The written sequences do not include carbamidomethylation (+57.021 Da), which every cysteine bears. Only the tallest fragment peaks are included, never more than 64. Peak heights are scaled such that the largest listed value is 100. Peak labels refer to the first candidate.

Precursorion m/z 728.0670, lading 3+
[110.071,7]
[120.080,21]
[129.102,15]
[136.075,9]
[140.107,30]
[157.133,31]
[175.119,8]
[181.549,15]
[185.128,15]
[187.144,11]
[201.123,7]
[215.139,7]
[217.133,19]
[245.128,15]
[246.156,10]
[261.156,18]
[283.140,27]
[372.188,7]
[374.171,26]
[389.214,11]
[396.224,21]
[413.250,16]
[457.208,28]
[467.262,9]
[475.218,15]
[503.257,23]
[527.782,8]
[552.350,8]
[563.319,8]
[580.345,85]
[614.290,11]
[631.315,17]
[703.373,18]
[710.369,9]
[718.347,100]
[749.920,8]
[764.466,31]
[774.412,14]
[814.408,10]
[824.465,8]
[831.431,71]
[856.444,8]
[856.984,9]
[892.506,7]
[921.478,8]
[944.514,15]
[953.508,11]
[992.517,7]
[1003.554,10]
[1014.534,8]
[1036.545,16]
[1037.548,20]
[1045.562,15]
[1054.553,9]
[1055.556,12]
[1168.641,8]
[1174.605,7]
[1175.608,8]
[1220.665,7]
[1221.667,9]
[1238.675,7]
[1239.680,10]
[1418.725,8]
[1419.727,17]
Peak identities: 718.347 [y7], 580.345 [b6], 831.431 [y8], 764.466 [b7], 157.133 [a2], 283.140 [internal PGQ], 374.171 [internal PFE], 503.257 [y5], 396.224 [internal LPGQ], 120.080 [immonium F], 217.133 [internal PF-CO], 261.156 [y3], 631.315 [y6], 129.102 [y1-H2O], 245.128 [internal PF], 475.218 [internal PFET], 944.514 [y9], 185.128 [b2], 1045.562 [y10], 389.214 [y4], 614.290 [y6-NH3], 187.144 [internal TL-CO], 1239.680 [b11 iso1], 814.408 [y8-NH3], 1221.667 [b11-H2O iso1], 467.262 [b5], 1175.608 [y11 iso1], 1418.725 [y13], 552.350 [a6], 563.319 [b6-NH3], 1174.605 [y11], 1220.665 [b11-H2O], 1238.675 [b11], 201.123 [internal LS], 215.139 [internal TL], 372.188 [y4-NH3]
Top hit: ALPGQLK[Propionyl]PFETLLSQNQGGK, 90%
Modified residues: propionylation on K7; Precursor mass error: -0.1 ppm; Explained intensity: 68%; Backbone bonds with an ion: 13 of 19; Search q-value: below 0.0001; Source protein: Glutathione S-transferase P (GSTP1, P09211); Protein positions: 122-141; Taxon: Homo sapiens; Neutral mass: 2181.179 Da; Residues whose order the peaks leave open: A1-L2, P3-Q5, P8-F9, G18-K20

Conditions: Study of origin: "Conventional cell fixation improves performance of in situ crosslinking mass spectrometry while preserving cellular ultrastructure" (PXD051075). Species in the dataset: Escherichia coli and Homo sapiens. Recorded for this sample: strain: A549; material: cells; treatment: no fixation; dose: 1 mM labeling reagent; time: 30 min labeling; medium: Ham's F-12K with 10% FBS. Digested with trypsin. MS/MS on Orbitrap Eclipse, fragmentation by HCD.